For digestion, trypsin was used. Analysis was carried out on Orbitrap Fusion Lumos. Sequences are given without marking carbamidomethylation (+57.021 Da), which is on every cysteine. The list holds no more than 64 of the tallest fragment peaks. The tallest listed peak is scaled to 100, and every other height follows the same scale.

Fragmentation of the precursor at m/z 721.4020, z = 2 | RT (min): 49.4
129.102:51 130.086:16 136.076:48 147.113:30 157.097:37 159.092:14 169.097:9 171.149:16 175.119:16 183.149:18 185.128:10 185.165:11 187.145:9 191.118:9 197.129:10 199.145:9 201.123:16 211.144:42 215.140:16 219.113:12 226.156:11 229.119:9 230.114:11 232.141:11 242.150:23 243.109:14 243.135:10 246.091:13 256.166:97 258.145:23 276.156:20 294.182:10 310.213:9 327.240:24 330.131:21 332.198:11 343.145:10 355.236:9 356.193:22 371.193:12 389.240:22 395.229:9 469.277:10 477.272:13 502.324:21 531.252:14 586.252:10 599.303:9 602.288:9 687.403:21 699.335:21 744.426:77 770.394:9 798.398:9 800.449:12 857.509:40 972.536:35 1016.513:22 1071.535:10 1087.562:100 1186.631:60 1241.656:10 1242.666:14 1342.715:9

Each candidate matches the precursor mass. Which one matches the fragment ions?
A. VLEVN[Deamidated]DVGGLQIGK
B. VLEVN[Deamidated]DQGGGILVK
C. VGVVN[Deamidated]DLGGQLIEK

Option C. Number of matched b and y ions: 3 for A, 2 for B and 14 for C.

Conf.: 0.99
Marked peaks: y(10) 1087.562; b(3) 256.166; y(7) 744.426; y(11) 1186.631; a(2) 129.102; y(8) 857.509; b(2) 157.097; y(9) 972.536; y(1) 147.113; a(4) 327.240; QL internal 242.150; y(2)-H2O 258.145; y(3) 389.240; LGGQ internal 356.193; VN[Deamidated]D internal 330.131; y(6) 687.403; y(4) 502.324; y(2) 276.156; DL-CO internal 201.123; VV-CO internal 171.149; y(1)-NH3 130.086; IE-CO internal 215.140; GGQ internal 243.109; GVVN[Deamidated] internal 371.193; IE internal 243.135; VV internal 199.145; y(13) 1342.715; b(4) 355.236; DL internal 229.119